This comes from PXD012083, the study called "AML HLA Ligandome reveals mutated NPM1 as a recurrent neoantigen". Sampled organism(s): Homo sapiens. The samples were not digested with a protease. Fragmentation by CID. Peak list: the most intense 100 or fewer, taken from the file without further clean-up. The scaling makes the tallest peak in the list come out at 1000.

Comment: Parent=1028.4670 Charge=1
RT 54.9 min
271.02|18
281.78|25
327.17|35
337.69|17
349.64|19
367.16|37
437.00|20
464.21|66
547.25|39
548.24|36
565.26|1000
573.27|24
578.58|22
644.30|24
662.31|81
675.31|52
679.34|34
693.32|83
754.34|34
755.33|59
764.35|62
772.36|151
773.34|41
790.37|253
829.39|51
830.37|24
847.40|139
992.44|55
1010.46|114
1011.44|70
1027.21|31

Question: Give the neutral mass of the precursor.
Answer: The m/z less the proton mass (1.00728), all multiplied by 1, is 1027.460 Da.

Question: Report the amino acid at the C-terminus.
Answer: Tyrosine, written Y.

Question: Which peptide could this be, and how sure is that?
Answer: YTAQPTQGY (confidence 0.99)

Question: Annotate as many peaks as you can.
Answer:
367.16,y3
565.26,y5
693.32,y6
764.35,y7
464.21,b4
662.31,b6
790.37,b7
847.40,b8
547.25,y5-H2O
548.24,y5-NH3
675.31,y6-H2O
644.30,b6-H2O
772.36,b7-H2O
773.34,b7-NH3
829.39,b8-H2O
830.37,b8-NH3
1010.46,precursor-H2O
1011.44,precursor-NH3
327.17,internal QPT

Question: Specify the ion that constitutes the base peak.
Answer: At m/z 565.26 the ion is y5, which denotes the last 5 residues (PTQGY), charge 1+.